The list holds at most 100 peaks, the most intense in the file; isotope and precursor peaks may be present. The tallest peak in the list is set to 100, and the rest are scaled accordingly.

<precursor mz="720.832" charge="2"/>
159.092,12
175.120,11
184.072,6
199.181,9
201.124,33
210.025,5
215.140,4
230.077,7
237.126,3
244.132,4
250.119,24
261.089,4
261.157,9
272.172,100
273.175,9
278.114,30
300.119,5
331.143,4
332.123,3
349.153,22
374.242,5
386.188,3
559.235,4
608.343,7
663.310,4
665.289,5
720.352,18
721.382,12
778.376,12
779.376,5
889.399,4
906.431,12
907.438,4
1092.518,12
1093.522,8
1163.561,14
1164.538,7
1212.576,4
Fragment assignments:
y1 175.120
y2 272.172
y5 665.289
y6 778.376
y7 906.431
y8 1092.518
y9 1163.561
b2 278.114
b3 349.153
y7-NH3 889.399
b2-NH3 261.089
b3-H2O 331.143
b3-NH3 332.123
a2 250.119
W immonium 159.092
y2 M+1 273.175
y6 M+1 779.376
y7 M+1 907.438
y8 M+1 1093.522
Potential peptides:
* NYAWQLYDDPR (confident, 99%)
Modified residues: none
Theoretical neutral mass: 1439.6470 Da
Explained intensity: 67%
Bond coverage: 7 of 10
Neutral mass: 1439.649 Da
Stretches of unproven order: N1-Y2, Y7-D9

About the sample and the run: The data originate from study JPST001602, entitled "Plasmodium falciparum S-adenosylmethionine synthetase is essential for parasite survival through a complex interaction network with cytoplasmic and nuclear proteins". Conditions of this sample: organism: Plasmodium falciparum; strain: NF54; extract: streptavidin pull-down of biotinylated proteins; method: nanoLC-MS/MS Orbitrap Exploris 480 DDA positive mode. The digest was prepared with trypsin. Note that fragmentation was by HCD.